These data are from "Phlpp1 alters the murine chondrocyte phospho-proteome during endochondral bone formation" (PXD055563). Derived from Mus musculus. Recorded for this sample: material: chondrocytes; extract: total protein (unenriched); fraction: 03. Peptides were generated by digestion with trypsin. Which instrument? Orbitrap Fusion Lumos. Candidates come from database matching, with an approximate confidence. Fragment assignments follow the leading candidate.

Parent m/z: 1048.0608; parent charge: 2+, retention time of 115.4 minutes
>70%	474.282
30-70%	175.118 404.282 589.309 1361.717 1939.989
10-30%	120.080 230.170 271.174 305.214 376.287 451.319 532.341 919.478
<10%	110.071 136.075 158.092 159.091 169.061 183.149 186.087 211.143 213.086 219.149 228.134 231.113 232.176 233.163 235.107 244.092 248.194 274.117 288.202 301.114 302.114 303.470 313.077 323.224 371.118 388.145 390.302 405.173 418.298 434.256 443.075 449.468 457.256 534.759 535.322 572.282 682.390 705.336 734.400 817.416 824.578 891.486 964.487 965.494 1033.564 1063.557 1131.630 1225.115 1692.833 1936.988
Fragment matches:
175.12,y1 +R
288.20,y2 +I
474.28,y3 +W
589.31,y4 +D
817.42,y6 +ID
964.49,y7 +F
1063.56,y8 +V
1361.72,y11 +GQI
404.28,b1 +(+304.21)-V
532.34,b2 +Q
734.40,b4 +SD
919.48,b6 +GQ
1131.63,b8 +IV
158.09,y1-NH3
271.17,y2-NH3
457.26,y3-NH3
572.28,y4-NH3
376.29,a1
891.49,a6
186.09,int. GQ
274.12,int. DW-CO
301.11,int. DGQ
302.11,int. DW
388.15,int. QSDG
120.08,imm(F)
159.09,imm(W)
305.21,tag ion
965.49,y7 M+1
Peptide call: (+304.21)-VQSDGQIVFIDDWIR 99%
Mods: a TMTpro tag on the N-terminus
Calculated mass: 2094.1070 Da
Mass error: +0.0 ppm
Intensity explained: 69%
Source protein: ATP-dependent RNA helicase A (Dhx9, O70133)
Residues: 1077-1091
Organism: Mus musculus
Residues whose order the peaks leave open: S3-D4, G5-Q6, I10-D11